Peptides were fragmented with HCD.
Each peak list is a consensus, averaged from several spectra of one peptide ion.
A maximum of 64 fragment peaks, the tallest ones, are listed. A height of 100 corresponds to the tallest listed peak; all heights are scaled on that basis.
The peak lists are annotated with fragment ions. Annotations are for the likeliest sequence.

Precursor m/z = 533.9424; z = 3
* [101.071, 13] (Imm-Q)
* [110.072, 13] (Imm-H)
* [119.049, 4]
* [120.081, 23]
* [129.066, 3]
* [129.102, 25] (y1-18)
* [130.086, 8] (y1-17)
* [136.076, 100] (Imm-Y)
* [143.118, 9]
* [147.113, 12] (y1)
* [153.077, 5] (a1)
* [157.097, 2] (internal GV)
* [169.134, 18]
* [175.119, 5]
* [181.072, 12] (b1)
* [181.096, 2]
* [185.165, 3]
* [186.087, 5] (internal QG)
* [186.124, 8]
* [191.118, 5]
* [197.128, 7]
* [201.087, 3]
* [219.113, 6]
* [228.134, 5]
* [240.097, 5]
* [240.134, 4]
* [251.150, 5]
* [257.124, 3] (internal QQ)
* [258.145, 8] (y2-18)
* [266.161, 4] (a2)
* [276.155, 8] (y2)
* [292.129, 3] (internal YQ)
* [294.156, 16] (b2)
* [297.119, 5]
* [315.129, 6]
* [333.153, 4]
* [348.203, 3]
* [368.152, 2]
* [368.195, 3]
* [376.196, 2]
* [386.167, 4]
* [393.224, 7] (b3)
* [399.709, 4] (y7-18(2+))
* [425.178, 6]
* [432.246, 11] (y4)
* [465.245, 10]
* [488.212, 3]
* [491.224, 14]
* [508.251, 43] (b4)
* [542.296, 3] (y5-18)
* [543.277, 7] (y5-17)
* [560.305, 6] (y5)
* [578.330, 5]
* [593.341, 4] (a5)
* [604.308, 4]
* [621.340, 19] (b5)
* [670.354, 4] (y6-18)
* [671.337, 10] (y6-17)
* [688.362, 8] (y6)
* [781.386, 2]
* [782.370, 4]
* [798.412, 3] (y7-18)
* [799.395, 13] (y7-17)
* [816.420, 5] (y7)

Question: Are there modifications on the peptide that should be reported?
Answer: Yes, modified as follows: carbamylation on the N-terminus.

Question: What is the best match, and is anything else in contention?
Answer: [Carbamyl]-HLVDLYQQQGVEK [0.99]